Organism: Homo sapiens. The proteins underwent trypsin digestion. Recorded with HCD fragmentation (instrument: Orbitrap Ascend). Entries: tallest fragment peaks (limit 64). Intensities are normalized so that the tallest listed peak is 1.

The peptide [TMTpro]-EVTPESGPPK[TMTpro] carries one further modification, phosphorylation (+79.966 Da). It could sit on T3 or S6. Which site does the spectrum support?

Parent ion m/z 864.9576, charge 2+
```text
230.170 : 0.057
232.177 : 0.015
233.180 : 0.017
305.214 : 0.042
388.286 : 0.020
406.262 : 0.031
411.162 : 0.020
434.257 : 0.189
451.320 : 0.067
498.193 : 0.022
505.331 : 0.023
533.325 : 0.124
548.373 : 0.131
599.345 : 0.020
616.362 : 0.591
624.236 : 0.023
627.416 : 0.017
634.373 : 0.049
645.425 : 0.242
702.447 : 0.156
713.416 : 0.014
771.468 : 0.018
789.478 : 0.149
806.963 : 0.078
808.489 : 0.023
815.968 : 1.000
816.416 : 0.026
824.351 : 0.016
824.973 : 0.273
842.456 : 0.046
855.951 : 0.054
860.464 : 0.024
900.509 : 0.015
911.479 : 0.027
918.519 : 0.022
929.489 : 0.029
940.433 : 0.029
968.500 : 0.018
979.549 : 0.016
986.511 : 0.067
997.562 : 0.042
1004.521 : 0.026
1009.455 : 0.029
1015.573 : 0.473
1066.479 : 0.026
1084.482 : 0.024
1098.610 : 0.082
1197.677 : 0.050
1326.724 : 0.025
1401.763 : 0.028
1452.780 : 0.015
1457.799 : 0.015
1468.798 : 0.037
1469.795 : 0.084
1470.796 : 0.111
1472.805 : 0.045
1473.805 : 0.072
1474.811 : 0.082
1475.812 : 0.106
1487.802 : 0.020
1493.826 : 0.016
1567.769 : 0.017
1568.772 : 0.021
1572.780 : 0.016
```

The modification is on T3: [TMTpro]-EVT[Phospho]PESGPPK[TMTpro]. Judged by y5 at 789.478, b5 at 940.433 and y7 at 1015.573, the fit is to T3 and not to S6.

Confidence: 99%
Interpreted peaks:
305.21 whole tag
406.26 a1
434.26 b1
451.32 y1
505.33 a2
533.33 b2
548.37 y2
599.35 y9-H3PO4++
616.36 b3-H3PO4
627.42 y3-H2O
645.43 y3
702.45 y4
713.42 b4-H3PO4
771.47 y5-H2O
789.48 y5
815.97 prec-H3PO4++
842.46 b5-H3PO4
855.95 prec-H2O++
900.51 y6-H2O
918.52 y6
929.49 b6-H3PO4
940.43 b5
986.51 b7-H3PO4
997.56 y7-H2O
1009.46 b6-H2O
1015.57 y7
1066.48 b7-H2O
1084.48 b7
1098.61 y8-H3PO4
1197.68 y9-H3PO4